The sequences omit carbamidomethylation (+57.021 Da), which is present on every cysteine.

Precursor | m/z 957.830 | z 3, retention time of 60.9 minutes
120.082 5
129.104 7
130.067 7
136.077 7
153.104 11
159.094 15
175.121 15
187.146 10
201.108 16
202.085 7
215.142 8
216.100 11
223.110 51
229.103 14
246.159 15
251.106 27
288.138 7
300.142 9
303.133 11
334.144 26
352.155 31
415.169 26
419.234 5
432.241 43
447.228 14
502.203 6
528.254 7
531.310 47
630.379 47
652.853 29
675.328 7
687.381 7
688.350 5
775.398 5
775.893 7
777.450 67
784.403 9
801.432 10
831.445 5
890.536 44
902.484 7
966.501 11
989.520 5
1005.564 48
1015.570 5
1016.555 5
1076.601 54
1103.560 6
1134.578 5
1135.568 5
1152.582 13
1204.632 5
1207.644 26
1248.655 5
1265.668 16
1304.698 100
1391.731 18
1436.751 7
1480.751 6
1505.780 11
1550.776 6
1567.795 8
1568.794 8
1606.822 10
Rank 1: SYTLNGTKTWITNSPMADLFVVWAR
Posterior probability: 0.99
Mods: none | Formula: C132H199N33O37S | Cleavages seen: 18 of 24 | From protein: Glutaryl-CoA dehydrogenase, mitochondrial (GCDH, Q92947) | Protein positions: 203-227 | Organism: Homo sapiens | Precursor neutral mass: 2870.468 Da | Residues the ladder does not order: S1-Y2, L4-T9
Fragment assignments: immonium F = 120.082; immonium Y = 136.077; immonium W = 159.094; y1 = 175.121; int. TL-CO = 187.146; int. PM-CO = 201.108; int. NS = 202.085; int. TL = 215.142; int. TN = 216.100; a2 = 223.110; int. PM = 229.103; y2 = 246.159; b2 = 251.106; int. TW = 288.138; int. PMA = 300.142; int. TNS = 303.133; b3-H2O = 334.144; b3 = 352.155; int. PMAD = 415.169; y3 = 432.241; b4-H2O = 447.228; int. PMADL = 528.254; y4 = 531.310; y5 = 630.379; y11^2 = 652.853; int. PMADLF = 675.328; b14-H2O^2 = 775.398; b14-NH3^2 = 775.893; y6 = 777.450; b14^2 = 784.403; y7 = 890.536; b9 = 966.501; y8 = 1005.564; y9 = 1076.601; b10-H2O = 1134.578; b10 = 1152.582; y10 = 1207.644; b11 = 1265.668; y11 = 1304.698; y12 = 1391.731; b13 = 1480.751; y13 = 1505.780; b14-NH3 = 1550.776; b14 = 1567.795; b14 iso1 = 1568.794; y14 = 1606.822

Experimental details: Source organism: Homo sapiens. Enzyme used for proteolysis: trypsin. Precursor fragmentation: HCD.